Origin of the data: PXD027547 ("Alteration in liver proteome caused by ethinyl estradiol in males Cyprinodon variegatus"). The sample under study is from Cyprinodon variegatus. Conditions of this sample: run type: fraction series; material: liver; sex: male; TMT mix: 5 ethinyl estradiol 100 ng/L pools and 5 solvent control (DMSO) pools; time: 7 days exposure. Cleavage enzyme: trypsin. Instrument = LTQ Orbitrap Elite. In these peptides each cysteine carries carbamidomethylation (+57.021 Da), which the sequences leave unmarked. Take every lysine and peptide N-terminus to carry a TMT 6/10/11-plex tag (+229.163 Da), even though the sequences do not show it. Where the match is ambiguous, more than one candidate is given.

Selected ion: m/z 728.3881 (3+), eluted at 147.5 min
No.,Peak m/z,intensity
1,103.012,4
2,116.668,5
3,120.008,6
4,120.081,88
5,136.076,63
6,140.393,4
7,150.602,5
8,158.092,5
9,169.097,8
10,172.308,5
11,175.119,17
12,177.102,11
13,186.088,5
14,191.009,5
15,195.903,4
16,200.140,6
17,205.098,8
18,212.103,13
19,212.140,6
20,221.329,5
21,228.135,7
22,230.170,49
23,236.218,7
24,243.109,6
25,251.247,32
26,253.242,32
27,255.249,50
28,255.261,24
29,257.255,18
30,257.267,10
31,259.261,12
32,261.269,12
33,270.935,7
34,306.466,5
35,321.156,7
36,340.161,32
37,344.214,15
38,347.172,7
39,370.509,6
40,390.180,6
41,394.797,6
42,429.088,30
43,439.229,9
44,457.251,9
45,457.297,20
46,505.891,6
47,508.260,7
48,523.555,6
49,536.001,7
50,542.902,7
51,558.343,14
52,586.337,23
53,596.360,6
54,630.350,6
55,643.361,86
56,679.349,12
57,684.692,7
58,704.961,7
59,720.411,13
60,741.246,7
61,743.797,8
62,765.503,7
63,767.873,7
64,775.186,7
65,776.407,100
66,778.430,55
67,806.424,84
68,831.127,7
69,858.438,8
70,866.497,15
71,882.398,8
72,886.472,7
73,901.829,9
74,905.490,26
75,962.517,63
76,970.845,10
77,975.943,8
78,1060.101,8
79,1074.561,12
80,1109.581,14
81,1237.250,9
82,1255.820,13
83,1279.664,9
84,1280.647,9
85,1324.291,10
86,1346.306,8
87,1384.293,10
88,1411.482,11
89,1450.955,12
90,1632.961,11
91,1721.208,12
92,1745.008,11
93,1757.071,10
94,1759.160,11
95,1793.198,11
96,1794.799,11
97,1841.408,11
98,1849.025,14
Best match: NLEGYVGFANLPNQVYR
Posterior probability: 99%
Modified residues: only the fixed ones
Chemical formula: C97[13C]4H152N25[15N]O28
Share of listed intensity explained: 55%
Bond coverage: 11 of 16
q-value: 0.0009
Observed mass: 2182.142 Da
Residues whose order the peaks leave open: A9-L11, N13-Y16
Fragment assignments:
* 120.081 = imm. F
* 136.076 = imm. Y
* 158.092 = y1-NH3+
* 175.119 = y1+
* 177.102 = int(GF-CO)
* 186.088 = int(AN)
* 200.140 = int(NL-CO)
* 205.098 = int(GF)
* 212.103 = int(PN)
* 228.135 = int(NL)
* 230.170 = tag ion
* 243.109 = int(NQ)
* 321.156 = y2-NH3+
* 340.161 = int(PNQ)
* 344.214 = b1+
* 390.180 = int(GFAN)
* 439.229 = int(NLPN)
* 457.297 = b2+
* 558.343 = a3+
* 586.337 = b3+
* 643.361 = b4+
* 679.349 = y5+
* 776.407 = y6+
* 778.430 = a5+
* 806.424 = b5+
* 905.490 = b6+
* 962.517 = b7+
* 1074.561 = y9+
* 1109.581 = b8+